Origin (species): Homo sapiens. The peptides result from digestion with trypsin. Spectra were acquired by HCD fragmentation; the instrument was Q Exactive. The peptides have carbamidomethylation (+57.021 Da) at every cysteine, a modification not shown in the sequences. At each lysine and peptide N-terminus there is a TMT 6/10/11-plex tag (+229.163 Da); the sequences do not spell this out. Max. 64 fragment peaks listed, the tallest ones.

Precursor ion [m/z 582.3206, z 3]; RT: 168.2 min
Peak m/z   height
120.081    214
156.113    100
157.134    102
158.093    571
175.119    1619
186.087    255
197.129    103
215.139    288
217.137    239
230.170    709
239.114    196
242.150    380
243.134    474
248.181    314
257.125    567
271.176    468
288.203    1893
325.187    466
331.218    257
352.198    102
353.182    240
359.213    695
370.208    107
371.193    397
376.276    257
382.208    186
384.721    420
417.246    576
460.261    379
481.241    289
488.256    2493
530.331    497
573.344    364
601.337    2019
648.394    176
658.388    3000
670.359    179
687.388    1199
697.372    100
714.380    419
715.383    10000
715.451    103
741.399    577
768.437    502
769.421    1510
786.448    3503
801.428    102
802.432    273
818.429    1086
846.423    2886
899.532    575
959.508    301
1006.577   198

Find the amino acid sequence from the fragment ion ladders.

With a charge of 3+, the precursor at m/z 582.3206 amounts to 1743.940 Da as a neutral molecule.

From the C-terminus, the y series, with water plus one proton (19.018) as its origin:
y1 175.119: +156.101 = R
y2 288.203: +113.084 = L/I
y3 417.246: +129.043 = E
y4 530.331: +113.085 = L/I
y 658.388: +128.057 = a gap, perhaps Q, or A + G
y 786.448: +128.060 = Q
y 899.532: +113.084 = L/I
Going from the last y ion to the whole peptide (MH+): 845.42 = a stretch that the mass alone does not identify

With a proton (1.007) as the starting point, the b ladder from the N-terminus reads:
b1 359.213: +358.206 = E with the terminal +229.16
b2 488.256: +129.043 = E
b3 601.337: +113.081 = L/I
b4 715.383: +114.046 = N
b5 846.423: +131.040 = M
b6 959.508: +113.085 = L/I

Result: EELNMLQ[gap 128.057]LELR, incomplete where a mass is shown. Each L may be isoleucine.

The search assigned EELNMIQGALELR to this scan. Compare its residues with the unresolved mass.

- GA: calculated 128.059, observed 128.057
The peptide's calculated mass is 1743.939 Da.

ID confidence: 0.99
Fragment assignments:
715.383  b4
786.448  y7
658.388  y6
846.423  b5
488.256  b2
601.337  b3
288.203  y2
175.119  y1
769.421  y7-17
687.388  a4
818.429  a5
230.170  cleaved tag
359.213  b1
417.246  y3
899.532  y8
158.093  y1-17
257.125  internal QGA
768.437  y7-18
530.331  y4
243.134  internal EL
271.176  y2-17
384.721  y7-18(2+)
371.193  internal GALE
242.150  internal IQ
460.261  a2
573.344  a3
959.508  b6
215.139  internal EL-28
331.218  a1
186.087  internal QG
382.208  y10(3+)
370.208  internal IQGA
697.372  b4-18